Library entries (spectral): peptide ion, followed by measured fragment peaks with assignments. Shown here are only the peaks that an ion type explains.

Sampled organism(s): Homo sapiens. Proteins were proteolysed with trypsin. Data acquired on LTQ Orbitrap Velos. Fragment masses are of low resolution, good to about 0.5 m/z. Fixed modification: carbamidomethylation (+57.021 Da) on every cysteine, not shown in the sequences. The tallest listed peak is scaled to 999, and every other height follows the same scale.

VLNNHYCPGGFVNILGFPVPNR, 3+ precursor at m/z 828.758
386.37	128	y3
387.39	22	y3+i
565.46	23	y5-NH3
582.43	371	y5
583.46	95	y5+i
680.20	40	b12(2+)
729.51	163	y6
730.64	56	y6+i
737.15	132	b13(2+)
744.20	185	y14(2+)
786.58	446	y7
787.58	142	y7+i
793.74	556	b14(2+)
850.26	707	b15(2+)
878.59	274	b16(2+)
899.67	235	y8
900.77	145	y8+i
952.31	876	b17(2+)
1012.79	46	y9
1050.41	999	b19(2+)
1126.81	55	y10
1127.76	30	y10+i
1259.78	33	b11
Assignment confidence: 99%

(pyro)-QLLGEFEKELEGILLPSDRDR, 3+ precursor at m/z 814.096
373.24	68	y6(2+)
428.34	39	y3-H2O
446.31	40	y3
486.50	55	y8(2+)
524.38	94	b5
542.81	50	y9(2+)
571.45	406	y10(2+)
635.80	84	y11(2+)
639.95	162	y16(3+)
683.70	154	y12-H2O(2+) or y12-NH3(2+)
692.68	299	y12(2+)
701.93	514	y18(3+)
728.47	188	y6-NH3
739.73	331	y19(3+)
756.94	230	y13(2+)
782.98	138	b14-H2O(2+)
821.37	283	y14(2+)
876.77	131	y15-H2O(2+) or y15-NH3(2+)
885.73	359	y15(2+)
896.72	573	b16(2+)
950.42	196	y16-H2O(2+) or y16-NH3(2+)
959.37	999	y16(2+)
1023.94	238	y17(2+)
1052.51	386	y18(2+)
1057.77	82	b9
1133.43	172	b20(2+)
1356.86	80	b12
1469.93	19	b13
1582.94	40	b14
1583.94	24	b14+i
Assignment confidence: 99%

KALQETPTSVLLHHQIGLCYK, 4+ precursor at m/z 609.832
221.10	109	b4(2+)
336.48	81	b6(2+)
510.09	407	y8(2+)
578.54	535	y9(2+)
635.17	468	y10(2+)
640.46	293	y5
671.50	448	b6
691.76	757	y11(2+)
740.86	275	y12(2+)
784.80	999	y13(2+)
835.34	458	y14(2+)
883.85	670	y15(2+)
938.62	69	b9-H2O
998.84	69	y17(2+)
1018.69	101	y8
Assignment confidence: 99%